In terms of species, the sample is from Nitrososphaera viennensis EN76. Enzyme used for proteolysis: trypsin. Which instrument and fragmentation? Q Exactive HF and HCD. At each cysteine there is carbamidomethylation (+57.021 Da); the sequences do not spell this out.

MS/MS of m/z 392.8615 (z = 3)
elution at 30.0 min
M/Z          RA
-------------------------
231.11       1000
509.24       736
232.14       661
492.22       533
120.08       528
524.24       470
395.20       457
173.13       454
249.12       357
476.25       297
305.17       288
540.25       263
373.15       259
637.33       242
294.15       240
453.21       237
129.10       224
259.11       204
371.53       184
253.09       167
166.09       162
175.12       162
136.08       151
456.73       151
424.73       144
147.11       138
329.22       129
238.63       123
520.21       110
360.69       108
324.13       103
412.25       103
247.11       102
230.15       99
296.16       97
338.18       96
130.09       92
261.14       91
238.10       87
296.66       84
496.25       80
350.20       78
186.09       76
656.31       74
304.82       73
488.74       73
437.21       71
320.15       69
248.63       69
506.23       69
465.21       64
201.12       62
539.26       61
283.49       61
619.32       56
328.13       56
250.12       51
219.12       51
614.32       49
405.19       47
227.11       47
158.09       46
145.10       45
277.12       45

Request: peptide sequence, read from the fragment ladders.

The precursor appears at m/z 392.8615 with charge 3+; its neutral mass is 1175.563 Da.

y series read C-terminus first; origin at water plus a proton (19.018):
y1 147.11: +128.09 = K
y2 294.15: +147.04 = M(+15.99)
y4 540.25: +246.10 = possibly M(+15.99) + V
Last y ion to whole peptide (MH+): 636.32 = a gap, left open

From a start of one proton (1.007), the b ions read from the N-terminal end:
b2 201.12: +200.11 = possibly L/I + S, or T + V
b3 338.18: +137.06 = H
b4 453.21: +115.03 = D
b5 524.24: +71.03 = A
b6 637.33: +113.09 = L/I

Together the steps give <gap 200.11>HDAL<gap 246.10>M[Oxidation]K, with each open stretch written as its mass. Mass does not tell L from I, so L stands for either.

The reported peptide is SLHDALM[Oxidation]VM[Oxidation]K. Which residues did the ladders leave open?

Gap 200.11 -> SL (200.116)
Gap 246.10 -> M[Oxidation]V (246.104)
Total: 1175.568 Da calculated, 1175.563 Da from the precursor.

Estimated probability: 99%
Annotated peaks: y1-H2O 129.10; y1-NH3 130.09; y1 147.11; a2 173.13; b2 201.12; b4++ 227.11; y2-CH4SO 230.15; y2-NH3 277.12; y2 294.15; internal HDA 324.13; y3-CH4SO 329.22; b3 338.18; precursor-CH4SO+++ 371.53; internal LHDA 437.21; b4 453.21; y4-CH4SO 476.25; a5 496.25; b5-H2O 506.23; b5 524.24; y4 540.25; b6-H2O 619.32; b6 637.33